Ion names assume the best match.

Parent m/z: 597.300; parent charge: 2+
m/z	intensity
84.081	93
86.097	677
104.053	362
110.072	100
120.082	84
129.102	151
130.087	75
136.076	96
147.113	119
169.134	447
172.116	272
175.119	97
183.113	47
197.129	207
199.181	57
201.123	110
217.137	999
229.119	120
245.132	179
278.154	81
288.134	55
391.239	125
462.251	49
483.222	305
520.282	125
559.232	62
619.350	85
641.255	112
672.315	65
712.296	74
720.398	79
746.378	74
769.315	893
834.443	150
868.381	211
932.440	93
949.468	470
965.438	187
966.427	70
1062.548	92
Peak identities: y1 +K 147.113; y2 +M 278.154; y3 +L 391.239; y4 +E 520.282; y5 +V 619.350; y6 +T 720.398; y7 +N 834.443; y8 +D 949.468; y9 +L 1062.548; b2 +ML 245.132; y1-H2O 129.102; y1-NH3 130.087; y8-NH3 932.440; a2 217.137; internal TV-H2O 183.113; internal TV 201.123; internal LD 229.119; Imm-K-NH3 84.081; Imm-L/I 86.097; Imm-M 104.053
Proposed peptide: MLDNTVELMK (99%)
Modifications: none | Molecular formula: C50H88N12O17S2 | Explained intensity: 55% | Bonds covered: 9 of 9 | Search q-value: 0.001 | Precursor neutral mass: 1192.585 Da | Stretches of unproven order: none

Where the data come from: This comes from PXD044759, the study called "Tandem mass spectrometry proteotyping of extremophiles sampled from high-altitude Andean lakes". Recorded for this sample: organism: unclassified Chromatiaceae bacterium; strain: isolate SS13; material: cells. Enzymatic digestion was performed using trypsin. What were the spectra measured on? Q Exactive HF.